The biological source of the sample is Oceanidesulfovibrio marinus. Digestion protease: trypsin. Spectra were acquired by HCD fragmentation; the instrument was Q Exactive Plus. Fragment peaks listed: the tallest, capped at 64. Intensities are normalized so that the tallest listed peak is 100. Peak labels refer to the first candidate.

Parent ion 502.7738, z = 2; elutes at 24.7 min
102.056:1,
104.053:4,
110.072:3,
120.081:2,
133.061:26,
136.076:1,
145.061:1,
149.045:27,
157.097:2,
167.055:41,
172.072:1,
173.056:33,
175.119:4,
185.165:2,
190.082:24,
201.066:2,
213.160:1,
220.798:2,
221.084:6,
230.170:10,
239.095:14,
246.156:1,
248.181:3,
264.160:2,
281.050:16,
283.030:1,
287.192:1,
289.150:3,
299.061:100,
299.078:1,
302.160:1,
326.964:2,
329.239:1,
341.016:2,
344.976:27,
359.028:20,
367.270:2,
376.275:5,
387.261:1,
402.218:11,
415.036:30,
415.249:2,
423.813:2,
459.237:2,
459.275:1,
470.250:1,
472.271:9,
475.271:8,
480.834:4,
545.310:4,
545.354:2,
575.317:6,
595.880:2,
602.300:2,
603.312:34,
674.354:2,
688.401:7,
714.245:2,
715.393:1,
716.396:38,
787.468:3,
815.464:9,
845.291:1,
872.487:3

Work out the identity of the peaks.
133.06 (y1), 190.08 (y2), 289.15 (y3), 287.19 (b1), 415.25 (b2), 472.27 (b3), 603.31 (b4), 716.40 (b5), 815.46 (b6), 872.49 (b7), 172.07 (y2-H2O), 173.06 (y2-NH3), 575.32 (a4), 688.40 (a5), 787.47 (a6), 104.05 (Imm-M), 230.17 (intact tag)

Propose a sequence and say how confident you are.
(+229.16)-GQGMLVGN
Posterior probability: 0.99

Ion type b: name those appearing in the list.
b1, b2, b3, b4, b5, b6 and b7.

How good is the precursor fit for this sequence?
The expected m/z is 502.7735, making the error +0.7 ppm.

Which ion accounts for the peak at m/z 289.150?
The peak at m/z 289.150 belongs to y3, i.e. the last 3 residues (VGN), charge 1+.